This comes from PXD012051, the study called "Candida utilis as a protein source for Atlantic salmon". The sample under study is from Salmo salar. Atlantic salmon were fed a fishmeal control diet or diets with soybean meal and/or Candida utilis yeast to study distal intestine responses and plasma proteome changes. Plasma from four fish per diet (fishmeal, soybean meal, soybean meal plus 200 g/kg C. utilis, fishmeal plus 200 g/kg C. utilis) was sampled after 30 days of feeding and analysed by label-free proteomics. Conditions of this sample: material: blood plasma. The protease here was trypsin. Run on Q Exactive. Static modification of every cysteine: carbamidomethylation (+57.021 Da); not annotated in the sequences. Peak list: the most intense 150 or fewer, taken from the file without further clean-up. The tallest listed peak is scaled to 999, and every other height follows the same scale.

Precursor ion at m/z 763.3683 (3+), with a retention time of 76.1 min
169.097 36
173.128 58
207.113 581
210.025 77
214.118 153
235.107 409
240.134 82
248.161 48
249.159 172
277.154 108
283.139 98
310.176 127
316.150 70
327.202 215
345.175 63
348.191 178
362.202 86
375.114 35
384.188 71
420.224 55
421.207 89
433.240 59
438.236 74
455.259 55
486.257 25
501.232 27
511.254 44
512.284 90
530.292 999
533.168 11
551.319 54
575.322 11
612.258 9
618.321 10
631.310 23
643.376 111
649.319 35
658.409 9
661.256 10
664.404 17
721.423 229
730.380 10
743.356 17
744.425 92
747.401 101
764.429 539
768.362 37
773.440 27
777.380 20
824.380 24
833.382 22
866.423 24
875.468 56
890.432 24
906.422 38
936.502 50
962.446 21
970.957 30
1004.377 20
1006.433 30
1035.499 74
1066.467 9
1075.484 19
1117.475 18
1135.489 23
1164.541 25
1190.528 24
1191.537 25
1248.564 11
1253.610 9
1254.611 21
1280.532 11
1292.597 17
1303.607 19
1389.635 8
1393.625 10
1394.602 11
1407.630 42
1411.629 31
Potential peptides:
1) SFIYIEKDQECMTIPANTK: 99%
Elemental formula: C100H158N24O33S2; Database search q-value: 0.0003; From protein: Plasminogen (plg, A0A1S3S8H0); Location: 62-80; Organism: Salmo salar; Observed mass: 2287.083 Da; Residues whose order the peaks leave open: S1-F2, I5-E6, T18-K19
Peaks accounted for: 169.10 internal PA; 207.11 a2; 235.11 b2; 248.16 y2; 249.16 internal IY-CO; 277.15 internal IY; 283.14 internal PAN; 345.18 y3-NH3; 348.19 b3; 362.20 y3; 384.19 internal PANT; 433.24 y4; 438.24 y8(2+); 486.26 internal IEKD; 501.23 internal EKDQ; 511.25 b4; 512.28 y5-H2O; 530.29 y5; 533.17 internal DQEC; 643.38 y6; 744.43 y7; 768.36 y13(2+); 824.38 y14-NH3(2+); 875.47 y8; 962.45 y16-NH3(2+); 970.96 y16(2+); 1035.50 y9; 1164.54 y10; 1253.61 b10; 1292.60 y11; 1407.63 y12